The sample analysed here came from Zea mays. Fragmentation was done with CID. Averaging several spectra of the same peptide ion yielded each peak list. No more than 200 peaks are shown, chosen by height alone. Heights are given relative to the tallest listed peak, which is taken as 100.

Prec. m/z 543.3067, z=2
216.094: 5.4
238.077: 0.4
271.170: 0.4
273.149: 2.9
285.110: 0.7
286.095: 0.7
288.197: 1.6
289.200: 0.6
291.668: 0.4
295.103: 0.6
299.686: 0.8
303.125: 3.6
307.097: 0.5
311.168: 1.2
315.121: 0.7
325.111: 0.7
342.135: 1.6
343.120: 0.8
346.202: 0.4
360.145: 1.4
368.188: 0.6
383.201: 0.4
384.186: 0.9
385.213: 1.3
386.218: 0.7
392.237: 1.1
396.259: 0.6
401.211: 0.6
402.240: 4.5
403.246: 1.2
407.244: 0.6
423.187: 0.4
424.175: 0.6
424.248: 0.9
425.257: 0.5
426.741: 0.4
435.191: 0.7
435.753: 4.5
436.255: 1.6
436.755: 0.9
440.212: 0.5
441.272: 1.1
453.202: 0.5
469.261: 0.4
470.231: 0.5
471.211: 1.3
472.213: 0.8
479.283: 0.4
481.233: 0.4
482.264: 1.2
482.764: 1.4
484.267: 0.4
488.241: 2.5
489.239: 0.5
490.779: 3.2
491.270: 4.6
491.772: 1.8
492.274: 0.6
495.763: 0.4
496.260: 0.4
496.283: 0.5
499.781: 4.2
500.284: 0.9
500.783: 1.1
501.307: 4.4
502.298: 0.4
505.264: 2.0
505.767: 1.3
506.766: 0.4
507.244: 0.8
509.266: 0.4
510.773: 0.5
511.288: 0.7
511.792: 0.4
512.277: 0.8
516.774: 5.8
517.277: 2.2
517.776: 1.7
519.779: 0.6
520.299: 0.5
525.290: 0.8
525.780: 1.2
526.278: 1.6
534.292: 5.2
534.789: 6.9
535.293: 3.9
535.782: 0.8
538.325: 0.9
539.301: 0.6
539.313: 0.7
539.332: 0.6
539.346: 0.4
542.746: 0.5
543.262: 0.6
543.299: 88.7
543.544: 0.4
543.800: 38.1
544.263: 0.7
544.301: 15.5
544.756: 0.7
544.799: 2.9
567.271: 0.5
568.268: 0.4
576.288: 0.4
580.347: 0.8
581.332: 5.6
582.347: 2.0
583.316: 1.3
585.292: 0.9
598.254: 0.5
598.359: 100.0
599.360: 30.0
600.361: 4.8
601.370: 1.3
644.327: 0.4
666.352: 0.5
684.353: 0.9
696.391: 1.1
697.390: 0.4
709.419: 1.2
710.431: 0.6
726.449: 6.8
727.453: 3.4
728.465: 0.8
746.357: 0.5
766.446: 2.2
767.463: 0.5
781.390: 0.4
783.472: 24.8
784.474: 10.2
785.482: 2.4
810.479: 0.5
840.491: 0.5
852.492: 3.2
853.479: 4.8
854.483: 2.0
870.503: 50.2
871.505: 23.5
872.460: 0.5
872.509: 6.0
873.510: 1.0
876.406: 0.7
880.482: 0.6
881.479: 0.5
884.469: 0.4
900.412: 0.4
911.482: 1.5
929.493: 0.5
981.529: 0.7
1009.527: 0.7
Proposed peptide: SQSGKPVNLR (confidence 99%)
Formula: C45H80N16O15
Calculated mass: 1084.5989 Da
Bonds covered: 9 of 9
Order not shown by the fragments: none
Identified fragments:
y5 598.36
precursor++ 543.30
y8 870.50
precursor++ M+1 543.80
y5 M+1 599.36
y7 783.47
y8 M+1 871.51
precursor++ M+2 544.30
y7 M+1 784.47
precursor-NH3++ 534.79
y6 726.45
y8 M+2 872.51
y5-NH3 581.33
b2 216.09
precursor-H2O++ 534.29
y8-NH3 853.48
y5 M+2 600.36
y9-NH3++ 491.27
y8++ 435.75
y3 402.24
y4 501.31
y9++ 499.78
precursor-NH3++ M+1 535.29
b3 303.13
y6 M+1 727.45
y8-H2O 852.49
y9-H2O++ 490.78
SGK internal 273.15
precursor++ M+3 544.80
b5 488.24
y7 M+2 785.48
y7-NH3 766.45
y8-NH3 M+1 854.48
y9-NH3++ M+1 491.77
y8++ M+1 436.26
b4-H2O 342.14
y2 288.20
b9 911.48
b4 360.15
b5-NH3 471.21
y5 M+3 601.37
y3-NH3 385.21
y6-NH3 709.42
y3 M+1 403.25
PVN internal 311.17
y7++ 392.24
y9++ M+2 500.78
y8 M+3 873.51
PVNL internal 424.25
y9++ M+1 500.28
b7 684.35
y8++ M+2 436.76
b6 585.29
y6 M+2 728.47
y5++ 299.69
b4-NH3 343.12
b5-NH3 M+1 472.21
y3-NH3 M+1 386.22
b3-NH3 286.10
y9-NH3 981.53
b3-H2O 285.11
y6-NH3 M+1 710.43
y2 M+1 289.20
QSGK internal 401.21
y9-NH3++ M+2 492.27
PVNL internal M+1 425.26
b7-H2O 666.35
b5-H2O 470.23
b5 M+1 489.24
b6-H2O 567.27
y2-NH3 271.17